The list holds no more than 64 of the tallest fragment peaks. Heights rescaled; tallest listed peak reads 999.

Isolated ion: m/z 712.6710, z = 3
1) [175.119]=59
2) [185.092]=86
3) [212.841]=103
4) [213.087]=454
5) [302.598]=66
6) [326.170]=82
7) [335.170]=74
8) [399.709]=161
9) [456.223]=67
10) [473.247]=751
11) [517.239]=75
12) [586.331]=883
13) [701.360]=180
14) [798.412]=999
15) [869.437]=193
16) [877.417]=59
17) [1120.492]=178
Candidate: AAGYATGLGDEGGFAPDLPSNR (90%)
Formula: C92H138N26O33
Calculated monoisotopic mass: 2134.9920 Da
Stretches of unproven order: A1-G13, F14-A15, P19-N21
Peak annotations:
175.119	y1+
185.092	PS internal
213.087	PD internal
326.170	PDL internal
399.709	y7++
456.223	y4-NH3+
473.247	y4+
517.239	b6-H2O+
586.331	y5+
701.360	y6+
798.412	y7+
1120.492	b13+

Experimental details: The origin of the sample is Microbacterium sp. The enzyme used for digestion was trypsin. Recorded on Q Exactive HF.